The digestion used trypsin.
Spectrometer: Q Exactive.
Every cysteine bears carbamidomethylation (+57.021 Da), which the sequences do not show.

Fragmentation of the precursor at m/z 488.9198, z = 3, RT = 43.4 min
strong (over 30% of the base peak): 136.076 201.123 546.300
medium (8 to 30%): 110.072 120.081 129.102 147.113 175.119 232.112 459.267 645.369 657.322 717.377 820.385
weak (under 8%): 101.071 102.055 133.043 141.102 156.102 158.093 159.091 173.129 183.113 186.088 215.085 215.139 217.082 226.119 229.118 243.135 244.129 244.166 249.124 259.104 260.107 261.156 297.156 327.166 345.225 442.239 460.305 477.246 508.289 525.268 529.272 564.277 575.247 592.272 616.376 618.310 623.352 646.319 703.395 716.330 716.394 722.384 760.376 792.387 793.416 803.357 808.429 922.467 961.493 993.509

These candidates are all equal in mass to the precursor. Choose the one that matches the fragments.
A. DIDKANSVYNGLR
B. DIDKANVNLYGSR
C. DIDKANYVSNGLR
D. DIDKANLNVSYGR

(C)

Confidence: 99%
Annotation:
136.08: Y immonium
158.09: y1-NH3+
175.12: y1+
186.09: internal-AN
201.12: a2+
229.12: b2+
244.13: internal-DK
259.10: internal-SNG
345.23: y3+
442.24: y4-NH3+
459.27: y4+
477.25: internal-KANY
525.27: b5-H2O+
529.27: y5-NH3+
546.30: y5+
645.37: y6+
657.32: b6+
792.39: a7+
803.36: b7-NH3+
808.43: y7+
820.39: b7+
922.47: y8+
993.51: y9+